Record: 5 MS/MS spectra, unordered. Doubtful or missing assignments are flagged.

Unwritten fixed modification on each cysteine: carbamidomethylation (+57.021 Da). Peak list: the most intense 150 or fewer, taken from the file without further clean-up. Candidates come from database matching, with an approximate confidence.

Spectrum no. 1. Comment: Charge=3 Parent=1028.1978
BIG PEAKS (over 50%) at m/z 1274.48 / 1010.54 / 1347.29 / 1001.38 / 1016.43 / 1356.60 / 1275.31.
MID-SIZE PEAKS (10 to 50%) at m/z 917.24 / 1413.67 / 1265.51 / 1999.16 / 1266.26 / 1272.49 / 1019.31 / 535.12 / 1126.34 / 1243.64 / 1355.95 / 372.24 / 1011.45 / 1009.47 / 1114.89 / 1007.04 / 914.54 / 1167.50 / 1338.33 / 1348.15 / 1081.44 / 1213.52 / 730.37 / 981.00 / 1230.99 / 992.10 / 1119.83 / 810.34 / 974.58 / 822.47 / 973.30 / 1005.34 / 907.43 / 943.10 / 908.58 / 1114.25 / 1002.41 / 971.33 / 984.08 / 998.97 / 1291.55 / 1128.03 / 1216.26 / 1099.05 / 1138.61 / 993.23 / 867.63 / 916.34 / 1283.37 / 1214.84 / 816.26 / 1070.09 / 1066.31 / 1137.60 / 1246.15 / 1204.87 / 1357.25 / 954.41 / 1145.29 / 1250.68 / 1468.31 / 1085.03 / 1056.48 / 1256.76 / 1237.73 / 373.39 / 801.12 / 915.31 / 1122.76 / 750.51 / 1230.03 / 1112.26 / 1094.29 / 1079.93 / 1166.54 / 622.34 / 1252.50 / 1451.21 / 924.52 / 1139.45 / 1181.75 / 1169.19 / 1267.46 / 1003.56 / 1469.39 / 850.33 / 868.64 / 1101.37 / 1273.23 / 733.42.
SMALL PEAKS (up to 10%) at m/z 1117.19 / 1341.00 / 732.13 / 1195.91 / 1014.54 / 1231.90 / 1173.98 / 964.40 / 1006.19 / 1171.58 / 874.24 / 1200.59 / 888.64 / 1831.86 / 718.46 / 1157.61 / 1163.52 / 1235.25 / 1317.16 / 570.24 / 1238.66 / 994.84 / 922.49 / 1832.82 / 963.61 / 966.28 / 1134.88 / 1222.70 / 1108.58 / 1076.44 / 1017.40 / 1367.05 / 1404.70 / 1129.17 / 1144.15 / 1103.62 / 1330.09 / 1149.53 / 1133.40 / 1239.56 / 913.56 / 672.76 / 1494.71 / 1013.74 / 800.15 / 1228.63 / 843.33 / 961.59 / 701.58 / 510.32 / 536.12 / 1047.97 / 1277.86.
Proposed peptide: EIYSLLDDLNNKVTNVLQSTAQSYPQK isolated at M+1
Estimated probability: 0.85
Bonds covered: 9 of 26
Peak identities:
m/z 372.24: y(3)
m/z 535.12: y(4)
m/z 536.12: y(4) iso1
m/z 622.34: y(5)
m/z 750.51: y(6) or b(13)-H2O++
m/z 922.49: y(8)
m/z 973.30: b(17)++
m/z 1009.47: y(9)
m/z 1010.54: y(18)++
m/z 1137.60: y(10)
m/z 1166.54: b(21)++
m/z 1250.68: y(11)
m/z 1265.51: b(23)-H2O++ or b(23)-NH3++
m/z 1274.48: b(23)++
m/z 1355.95: b(24)++
m/z 1831.86: b(16)
m/z 1832.82: b(16) iso1

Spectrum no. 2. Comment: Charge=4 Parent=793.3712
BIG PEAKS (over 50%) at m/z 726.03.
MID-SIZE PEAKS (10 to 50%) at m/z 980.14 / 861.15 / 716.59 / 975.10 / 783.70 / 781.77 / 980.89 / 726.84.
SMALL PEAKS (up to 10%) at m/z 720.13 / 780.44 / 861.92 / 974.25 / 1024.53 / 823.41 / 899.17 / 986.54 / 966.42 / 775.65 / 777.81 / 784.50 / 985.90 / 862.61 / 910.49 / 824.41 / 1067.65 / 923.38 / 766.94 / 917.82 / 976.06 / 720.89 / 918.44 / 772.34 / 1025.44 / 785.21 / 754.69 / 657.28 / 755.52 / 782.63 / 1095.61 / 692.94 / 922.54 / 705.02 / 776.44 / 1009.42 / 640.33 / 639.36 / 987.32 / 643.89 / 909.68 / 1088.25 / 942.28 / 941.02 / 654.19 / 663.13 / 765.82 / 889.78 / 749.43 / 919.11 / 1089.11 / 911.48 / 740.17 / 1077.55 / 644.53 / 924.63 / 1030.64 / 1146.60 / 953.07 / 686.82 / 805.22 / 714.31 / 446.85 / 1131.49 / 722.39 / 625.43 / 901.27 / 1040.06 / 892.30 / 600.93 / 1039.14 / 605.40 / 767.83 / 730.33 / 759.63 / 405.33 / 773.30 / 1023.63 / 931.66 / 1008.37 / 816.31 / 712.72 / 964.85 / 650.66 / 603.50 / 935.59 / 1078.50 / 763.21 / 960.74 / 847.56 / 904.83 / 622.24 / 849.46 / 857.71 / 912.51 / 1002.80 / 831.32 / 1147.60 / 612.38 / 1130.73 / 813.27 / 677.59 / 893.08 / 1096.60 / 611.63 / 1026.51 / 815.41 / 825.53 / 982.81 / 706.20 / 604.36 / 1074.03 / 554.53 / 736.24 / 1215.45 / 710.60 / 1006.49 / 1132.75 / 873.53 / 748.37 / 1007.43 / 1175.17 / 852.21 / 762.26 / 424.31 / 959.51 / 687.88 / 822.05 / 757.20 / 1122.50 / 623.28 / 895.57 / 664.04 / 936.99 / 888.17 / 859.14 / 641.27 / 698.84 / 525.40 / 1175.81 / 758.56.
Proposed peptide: SQN(deam)GAPAVYSAVKPSDSWTQANSPTGYEEK
Estimated probability: 0.75
Other candidates: SQ(deam)NGAPAVYSAVKPSDSWTQANSPTGYEEK (0.10); SQNGAPAVYSAVKPSDSWTQANSPTGYEEK isolated at M+1 (0.05)
Peak identities under the best match:
m/z 726.03: y(6)
m/z 726.84: y(6) iso1
m/z 823.41: y(7)
m/z 824.41: y(7) iso1
m/z 910.49: y(8)
m/z 911.48: y(8) iso1
m/z 980.14: y(28)-H2O+++
m/z 1024.53: y(9)
m/z 1025.44: y(9) iso1
m/z 1095.61: y(10)
m/z 1096.60: y(10) iso1

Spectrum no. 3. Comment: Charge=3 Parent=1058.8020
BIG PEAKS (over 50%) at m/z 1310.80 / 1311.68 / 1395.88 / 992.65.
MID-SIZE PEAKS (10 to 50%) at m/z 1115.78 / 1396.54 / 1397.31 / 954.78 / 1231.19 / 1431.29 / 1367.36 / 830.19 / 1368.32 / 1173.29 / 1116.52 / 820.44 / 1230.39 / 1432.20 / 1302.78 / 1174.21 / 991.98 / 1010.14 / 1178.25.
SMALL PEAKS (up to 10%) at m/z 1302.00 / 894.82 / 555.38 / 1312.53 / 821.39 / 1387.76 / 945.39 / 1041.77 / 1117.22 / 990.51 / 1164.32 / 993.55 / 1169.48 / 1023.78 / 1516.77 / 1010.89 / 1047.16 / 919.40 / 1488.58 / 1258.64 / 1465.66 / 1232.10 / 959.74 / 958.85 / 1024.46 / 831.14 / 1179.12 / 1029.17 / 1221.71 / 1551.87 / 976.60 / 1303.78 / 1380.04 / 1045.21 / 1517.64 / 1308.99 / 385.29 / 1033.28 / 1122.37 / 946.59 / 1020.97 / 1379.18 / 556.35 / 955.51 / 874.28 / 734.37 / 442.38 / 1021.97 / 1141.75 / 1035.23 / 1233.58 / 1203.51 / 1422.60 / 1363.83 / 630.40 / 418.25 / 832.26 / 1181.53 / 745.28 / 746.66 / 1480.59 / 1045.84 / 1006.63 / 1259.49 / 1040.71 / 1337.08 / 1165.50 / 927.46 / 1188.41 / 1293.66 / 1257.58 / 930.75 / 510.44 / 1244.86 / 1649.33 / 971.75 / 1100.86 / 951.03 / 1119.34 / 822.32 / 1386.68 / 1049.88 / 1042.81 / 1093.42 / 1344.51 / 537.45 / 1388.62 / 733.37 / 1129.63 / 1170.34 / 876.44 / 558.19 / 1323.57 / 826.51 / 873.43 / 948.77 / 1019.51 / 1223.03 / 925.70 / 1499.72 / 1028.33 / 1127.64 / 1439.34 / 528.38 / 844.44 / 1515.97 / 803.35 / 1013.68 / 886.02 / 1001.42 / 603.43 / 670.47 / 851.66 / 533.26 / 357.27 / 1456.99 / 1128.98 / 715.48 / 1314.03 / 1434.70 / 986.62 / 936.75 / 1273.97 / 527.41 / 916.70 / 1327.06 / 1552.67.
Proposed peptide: AELAGICDDPSEEEPAKENEAVSAEN(deam)GDVK
Estimated probability: 0.85
Bonds covered: 15 of 29
Peak identities:
m/z 385.29: b(4)
m/z 418.25: y(4)
m/z 533.26: y(5)
m/z 555.38: b(6)
m/z 556.35: b(6) iso1
m/z 733.37: y(7)
m/z 820.44: y(8)
m/z 821.39: y(8) iso1
m/z 830.19: y(16)++ or b(8)
m/z 894.82: y(17)++
m/z 919.40: y(9)
m/z 945.39: b(9)
m/z 954.78: y(27)+++
m/z 990.51: y(10)
m/z 1115.78: y(21)++
m/z 1173.29: y(22)++
m/z 1178.25: b(22)++
m/z 1230.39: y(23)++ or a(12)
m/z 1233.58: y(12)
m/z 1258.64: b(12)
m/z 1259.49: b(12) iso1
m/z 1302.00: y(24)-NH3++ or y(24)-H2O++
m/z 1310.80: y(24)++
m/z 1367.36: y(25)++
m/z 1387.76: b(13)
m/z 1388.62: b(13) iso1
m/z 1395.88: y(26)++
m/z 1431.29: y(27)++

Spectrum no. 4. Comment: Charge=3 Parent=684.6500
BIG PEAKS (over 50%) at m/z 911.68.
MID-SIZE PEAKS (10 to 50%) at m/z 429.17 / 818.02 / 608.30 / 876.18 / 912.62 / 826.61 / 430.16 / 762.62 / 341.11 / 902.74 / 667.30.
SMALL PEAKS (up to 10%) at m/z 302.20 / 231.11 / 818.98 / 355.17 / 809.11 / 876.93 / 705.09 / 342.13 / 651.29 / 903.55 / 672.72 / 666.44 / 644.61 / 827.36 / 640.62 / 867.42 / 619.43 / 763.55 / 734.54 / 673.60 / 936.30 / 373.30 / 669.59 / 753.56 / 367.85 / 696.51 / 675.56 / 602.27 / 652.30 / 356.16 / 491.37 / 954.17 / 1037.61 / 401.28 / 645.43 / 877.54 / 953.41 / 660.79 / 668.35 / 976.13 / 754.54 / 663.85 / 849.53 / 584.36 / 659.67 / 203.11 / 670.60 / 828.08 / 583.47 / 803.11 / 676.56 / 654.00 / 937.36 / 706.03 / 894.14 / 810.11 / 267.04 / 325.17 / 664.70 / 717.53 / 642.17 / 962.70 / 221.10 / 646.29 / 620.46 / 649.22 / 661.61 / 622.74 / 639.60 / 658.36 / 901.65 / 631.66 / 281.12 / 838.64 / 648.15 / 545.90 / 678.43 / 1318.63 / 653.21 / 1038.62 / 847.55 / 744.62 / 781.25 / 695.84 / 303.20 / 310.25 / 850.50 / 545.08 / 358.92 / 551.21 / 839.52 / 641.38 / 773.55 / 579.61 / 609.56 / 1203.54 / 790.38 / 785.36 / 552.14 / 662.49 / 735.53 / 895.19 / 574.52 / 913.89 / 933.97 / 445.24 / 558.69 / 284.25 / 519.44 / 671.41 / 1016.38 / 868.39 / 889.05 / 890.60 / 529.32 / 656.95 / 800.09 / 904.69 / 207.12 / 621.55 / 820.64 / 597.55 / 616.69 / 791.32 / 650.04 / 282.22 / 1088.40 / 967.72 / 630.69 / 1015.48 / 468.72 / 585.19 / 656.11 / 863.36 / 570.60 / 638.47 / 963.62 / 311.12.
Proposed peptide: TEAVQNEN(deam)KTSDDKSQEK
Estimated probability: 0.45
Other candidates: TEAVQN(deam)ENKTSDDKSQEK (0.45)
These differ only in where the modification sits.
Peak identities under the best match:
m/z 231.11: b(2)
m/z 302.20: b(3)
m/z 401.28: b(4)
m/z 491.37: y(4)
m/z 583.47: y(10)++
m/z 608.30: y(16)+++
m/z 619.43: y(5)
m/z 620.46: y(5) iso1
m/z 734.54: y(6)
m/z 735.53: y(6) iso1
m/z 762.62: y(13)++
m/z 826.61: y(14)++
m/z 849.53: y(7)
m/z 850.50: y(7) iso1
m/z 876.18: y(15)++
m/z 902.74: y(16)-H2O++ or y(16)-NH3++
m/z 911.68: y(16)++
m/z 936.30: y(8)
m/z 937.36: y(8) iso1
m/z 953.41: b(17)++
m/z 976.13: y(17)++
m/z 1037.61: y(9)
m/z 1038.62: y(9) iso1

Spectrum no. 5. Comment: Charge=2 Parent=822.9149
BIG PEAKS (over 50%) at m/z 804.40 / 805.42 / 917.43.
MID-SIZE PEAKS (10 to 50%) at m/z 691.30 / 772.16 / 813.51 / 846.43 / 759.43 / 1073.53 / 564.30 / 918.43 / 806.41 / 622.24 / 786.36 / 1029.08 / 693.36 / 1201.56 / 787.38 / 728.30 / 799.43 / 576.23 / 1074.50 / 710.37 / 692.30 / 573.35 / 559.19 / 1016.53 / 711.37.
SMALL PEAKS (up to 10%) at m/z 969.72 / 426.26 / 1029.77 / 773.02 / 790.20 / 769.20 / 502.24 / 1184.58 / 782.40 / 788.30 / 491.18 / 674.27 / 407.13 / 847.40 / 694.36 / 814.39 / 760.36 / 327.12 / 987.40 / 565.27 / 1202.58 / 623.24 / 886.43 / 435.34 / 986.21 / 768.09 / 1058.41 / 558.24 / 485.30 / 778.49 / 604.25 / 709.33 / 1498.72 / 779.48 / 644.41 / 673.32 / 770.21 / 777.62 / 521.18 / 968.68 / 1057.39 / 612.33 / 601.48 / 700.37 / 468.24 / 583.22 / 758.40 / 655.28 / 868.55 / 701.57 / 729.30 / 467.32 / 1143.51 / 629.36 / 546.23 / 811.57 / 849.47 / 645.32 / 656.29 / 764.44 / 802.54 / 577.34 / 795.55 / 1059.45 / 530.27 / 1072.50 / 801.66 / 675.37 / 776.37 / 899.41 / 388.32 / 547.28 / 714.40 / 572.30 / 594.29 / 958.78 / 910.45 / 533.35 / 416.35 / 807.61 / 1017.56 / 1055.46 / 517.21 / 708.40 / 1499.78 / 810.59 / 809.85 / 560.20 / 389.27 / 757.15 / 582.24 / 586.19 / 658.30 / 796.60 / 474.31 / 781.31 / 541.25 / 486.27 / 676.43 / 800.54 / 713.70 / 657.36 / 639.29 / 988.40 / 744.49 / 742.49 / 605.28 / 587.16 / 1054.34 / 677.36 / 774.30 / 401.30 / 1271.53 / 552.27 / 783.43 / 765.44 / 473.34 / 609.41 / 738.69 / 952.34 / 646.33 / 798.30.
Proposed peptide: NETVQGVASN(deam)AAQGAVK
Estimated probability: 0.95
Bonds covered: 11 of 16
Peak identities:
m/z 327.12: b(3)-H2O
m/z 426.26: b(4)-H2O
m/z 485.30: y(5)-NH3
m/z 502.24: y(5)
m/z 572.30: b(5)
m/z 573.35: y(6)
m/z 612.33: b(6)-NH3
m/z 629.36: b(6)
m/z 644.41: y(7)
m/z 700.37: a(7)
m/z 710.37: b(7)-H2O
m/z 728.30: b(7)
m/z 729.30: b(7) iso1
m/z 759.43: y(8)
m/z 760.36: y(8) iso1
m/z 782.40: b(8)-NH3
m/z 783.43: b(8)-NH3 iso1
m/z 799.43: b(8)
m/z 800.54: b(8) iso1
m/z 846.43: y(9)
m/z 847.40: y(9) iso1
m/z 886.43: b(9)
m/z 899.41: y(10)-H2O
m/z 917.43: y(10)
m/z 918.43: y(10) iso1
m/z 1016.53: y(11)
m/z 1017.56: y(11) iso1
m/z 1072.50: b(11)
m/z 1073.53: y(12)
m/z 1074.50: y(12) iso1
m/z 1143.51: b(12)
m/z 1184.58: y(13)-NH3
m/z 1201.56: y(13)
m/z 1202.58: y(13) iso1
m/z 1271.53: b(13)
m/z 1498.72: b(16)
m/z 1499.78: b(16) iso1

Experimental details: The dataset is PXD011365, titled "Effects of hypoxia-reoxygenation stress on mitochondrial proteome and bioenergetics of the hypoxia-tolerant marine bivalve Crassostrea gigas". Sampled organism(s): Magallana gigas. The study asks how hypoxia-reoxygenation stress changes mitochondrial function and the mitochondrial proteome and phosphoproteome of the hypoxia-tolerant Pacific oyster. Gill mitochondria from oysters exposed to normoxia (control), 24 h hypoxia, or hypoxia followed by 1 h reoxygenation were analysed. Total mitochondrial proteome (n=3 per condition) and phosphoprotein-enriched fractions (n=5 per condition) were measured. Proteins were proteolysed with trypsin. Fragment m/z values are accurate only to about 0.5.